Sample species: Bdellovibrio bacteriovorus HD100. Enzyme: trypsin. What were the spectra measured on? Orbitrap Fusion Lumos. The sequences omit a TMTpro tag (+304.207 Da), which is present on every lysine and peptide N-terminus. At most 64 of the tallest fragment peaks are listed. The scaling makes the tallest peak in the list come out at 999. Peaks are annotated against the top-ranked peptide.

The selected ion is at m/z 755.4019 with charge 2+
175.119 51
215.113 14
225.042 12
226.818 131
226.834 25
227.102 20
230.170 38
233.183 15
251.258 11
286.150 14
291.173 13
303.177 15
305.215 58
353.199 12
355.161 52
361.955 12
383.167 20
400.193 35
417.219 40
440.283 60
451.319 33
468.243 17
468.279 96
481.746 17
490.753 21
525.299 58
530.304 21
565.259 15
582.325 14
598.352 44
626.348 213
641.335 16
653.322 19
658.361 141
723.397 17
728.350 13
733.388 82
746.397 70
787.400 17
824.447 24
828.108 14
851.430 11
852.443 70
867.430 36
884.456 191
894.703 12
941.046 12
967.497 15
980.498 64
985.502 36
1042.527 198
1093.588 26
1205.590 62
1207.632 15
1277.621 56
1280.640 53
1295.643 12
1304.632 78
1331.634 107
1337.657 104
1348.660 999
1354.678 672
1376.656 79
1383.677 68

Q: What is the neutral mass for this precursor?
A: A neutral mass of 1508.789 Da follows from (m/z − 1.00728) × 2.

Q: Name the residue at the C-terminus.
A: R, arginine.

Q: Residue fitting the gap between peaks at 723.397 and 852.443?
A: The step is 129.046; glutamate (E) has residue mass 129.043 and matches it.

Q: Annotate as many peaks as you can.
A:
m/z 175.119: y1
m/z 303.177: y3
m/z 417.219: y4
m/z 530.304: y5
m/z 658.361: y6
m/z 787.400: y7
m/z 884.456: y8
m/z 985.502: y9
m/z 1042.527: y10
m/z 468.279: b1
m/z 525.299: b2
m/z 626.348: b3
m/z 723.397: b4
m/z 852.443: b5
m/z 980.498: b6
m/z 1093.588: b7
m/z 1207.632: b8
m/z 215.113: y2-NH3
m/z 286.150: y3-NH3
m/z 400.193: y4-NH3
m/z 641.335: y6-NH3
m/z 867.430: y8-NH3
m/z 967.497: y9-H2O
m/z 440.283: a1
m/z 598.352: a3
m/z 824.447: a5
m/z 746.397: p-H2O^2
m/z 355.161: internal PEQ
m/z 468.243: internal PEQL
m/z 653.322: internal PEQLNA
m/z 305.215: tag ion

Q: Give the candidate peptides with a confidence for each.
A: YGTPEQLNAGR
Estimated confidence: almost certain

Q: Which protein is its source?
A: VWFA domain-containing protein (Bd0412, Q6MQP8), residues 365 to 375.

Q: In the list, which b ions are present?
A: b1, b2, b3, b4, b5, b6, b7 and b8.

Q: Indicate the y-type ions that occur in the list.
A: y1, y3, y4, y5, y6, y7, y8, y9 and y10.

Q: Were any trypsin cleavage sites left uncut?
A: Count: 0.